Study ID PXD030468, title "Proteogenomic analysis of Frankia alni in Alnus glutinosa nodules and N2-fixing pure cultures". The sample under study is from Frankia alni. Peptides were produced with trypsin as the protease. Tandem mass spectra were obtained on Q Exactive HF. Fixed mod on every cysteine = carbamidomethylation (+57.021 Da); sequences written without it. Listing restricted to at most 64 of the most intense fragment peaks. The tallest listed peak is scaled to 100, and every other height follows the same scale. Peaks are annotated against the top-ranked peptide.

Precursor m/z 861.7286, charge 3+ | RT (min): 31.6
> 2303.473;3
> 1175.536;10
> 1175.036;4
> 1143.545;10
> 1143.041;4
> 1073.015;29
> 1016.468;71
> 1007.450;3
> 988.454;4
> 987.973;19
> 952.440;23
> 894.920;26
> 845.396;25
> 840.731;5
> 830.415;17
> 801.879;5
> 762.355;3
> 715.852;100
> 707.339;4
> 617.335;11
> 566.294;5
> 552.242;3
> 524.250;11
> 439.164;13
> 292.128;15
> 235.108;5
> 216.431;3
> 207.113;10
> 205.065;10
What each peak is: 617.335 is y5 | 566.294 is y10++ | 715.852 is y13++ +PSD | 801.879 is y15++ +GD | 845.396 is y16++ +S | 894.920 is y17++ +V | 952.440 is y18++ +D | 987.973 is y19++ +A | 1016.468 is y20++ +G | 1073.015 is y21++ +L | 1175.036 is y23++ +GM[Oxidation] | 235.108 is b2 +AY | 292.128 is b3 +G | 439.164 is b4 +M[Oxidation] | 552.242 is b5 +L | 707.339 is y13-NH3++ | 1007.450 is y20-H2O++ | 1143.041 is y23-CH4SO++ | 207.113 is a2 | 524.250 is a5 | 205.065 is internal GM[Oxidation] | 1143.545 is y23-CH4SO++ M+1 | 1175.536 is y23++ M+1
Best candidate: AYGM[Oxidation]LGADVSGDPSDRTAADNQTVR
Confidence: high, 99%
Also possible: none close
Modified residues: oxidation on M4 | Calculated monoisotopic mass: 2582.1667 Da | Precursor error: -1.1 ppm | Matched intensity: 92% | Backbone bonds with an ion: 12 of 24 | Measured neutral mass: 2582.164 Da | Order not fixed by the main ion series: A1-Y2, G11-D12, P13-D15, R16-D20, N21-R25